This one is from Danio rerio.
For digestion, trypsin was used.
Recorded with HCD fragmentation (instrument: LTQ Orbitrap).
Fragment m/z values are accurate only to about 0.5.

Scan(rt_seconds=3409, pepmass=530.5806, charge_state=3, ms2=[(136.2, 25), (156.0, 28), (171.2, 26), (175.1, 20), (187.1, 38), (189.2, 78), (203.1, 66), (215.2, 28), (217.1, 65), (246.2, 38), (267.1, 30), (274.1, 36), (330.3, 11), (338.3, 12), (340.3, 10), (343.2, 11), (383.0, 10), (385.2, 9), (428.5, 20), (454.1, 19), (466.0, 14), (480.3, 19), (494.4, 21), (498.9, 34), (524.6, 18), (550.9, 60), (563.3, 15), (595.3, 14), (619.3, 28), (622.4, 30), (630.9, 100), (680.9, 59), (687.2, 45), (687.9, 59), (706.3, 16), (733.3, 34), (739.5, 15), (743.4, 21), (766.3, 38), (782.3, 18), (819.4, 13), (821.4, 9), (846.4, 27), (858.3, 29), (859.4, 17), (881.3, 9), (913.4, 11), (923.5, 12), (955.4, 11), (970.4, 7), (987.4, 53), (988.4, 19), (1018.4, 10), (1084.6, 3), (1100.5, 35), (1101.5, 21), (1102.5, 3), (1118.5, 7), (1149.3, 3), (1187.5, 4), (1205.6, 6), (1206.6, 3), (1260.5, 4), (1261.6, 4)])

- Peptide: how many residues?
  A total of 12 residues.

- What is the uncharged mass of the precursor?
  Multiplying (m/z − 1.00728) by 3 gives a neutral mass of 1588.720 Da.

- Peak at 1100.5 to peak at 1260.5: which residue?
  The spacing of 160.0 matches cysteine (C) with carbamidomethylation, whose residue mass is 160.0.

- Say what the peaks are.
  y1 at 175.1 | y2 at 338.3 | y5 at 743.4 | y6 at 858.3 | y7 at 987.4 | y7^2 at 494.4 | y8 at 1100.5 | y8^2 at 550.9 | y9 at 1260.5 | y9^2 at 630.9 | y10^2 at 687.2 | b2 at 217.1 | b3 at 330.3 | y7-NH3 at 970.4 | a2 at 189.2 | p-H2O^3 at 524.6 | Imm-Y at 136.2 | y6 isotope at 859.4 | y7 isotope at 988.4 | y8 isotope at 1101.5

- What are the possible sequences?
  SELC(cam)LEDYNKYR, secure

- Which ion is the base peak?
  At m/z 630.9 the ion is y9^2, which denotes the last 9 residues (CLEDYNKYR), charge 2+.

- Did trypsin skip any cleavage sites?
  Cleavage was missed after K10, for a total of 1.

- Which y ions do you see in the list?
  y1, y2, y5, y6, y7, y8, y9 and y10.

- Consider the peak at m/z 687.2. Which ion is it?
  The peak at m/z 687.2 is assigned to y10^2, which represents the last 10 residues (LCLEDYNKYR), charge 2+.